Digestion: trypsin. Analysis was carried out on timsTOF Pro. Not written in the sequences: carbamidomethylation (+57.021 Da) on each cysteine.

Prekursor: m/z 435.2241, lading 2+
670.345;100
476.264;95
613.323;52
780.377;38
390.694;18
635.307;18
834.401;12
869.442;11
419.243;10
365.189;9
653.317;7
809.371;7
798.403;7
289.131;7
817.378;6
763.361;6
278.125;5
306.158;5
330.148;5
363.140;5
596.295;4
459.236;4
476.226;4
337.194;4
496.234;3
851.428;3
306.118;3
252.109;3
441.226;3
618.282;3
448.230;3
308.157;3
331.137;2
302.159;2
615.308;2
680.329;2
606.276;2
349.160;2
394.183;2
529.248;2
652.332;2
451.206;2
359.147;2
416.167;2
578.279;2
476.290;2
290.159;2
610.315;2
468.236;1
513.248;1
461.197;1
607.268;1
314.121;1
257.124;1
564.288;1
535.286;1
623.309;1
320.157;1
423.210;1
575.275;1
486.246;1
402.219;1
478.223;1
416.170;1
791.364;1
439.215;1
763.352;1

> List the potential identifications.
AQGHGLMR
Certainty: very high

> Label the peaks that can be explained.
252.109 int(GHG), 257.124 b3, 289.131 y2-NH3, 306.158 y2, 394.183 b4, 402.219 y3-NH3, 419.243 y3, 423.210 a5, 439.215 int(HGLM), 451.206 b5, 459.236 y4-NH3, 476.264 y4, 564.288 b6, 596.295 y5-NH3, 613.323 y5, 653.317 y6-NH3, 670.345 y6, 798.403 y7, 869.442 prec

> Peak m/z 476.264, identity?
The ion y4 gives the peak at m/z 476.264; it corresponds to the last 4 residues (GLMR), charge 1+.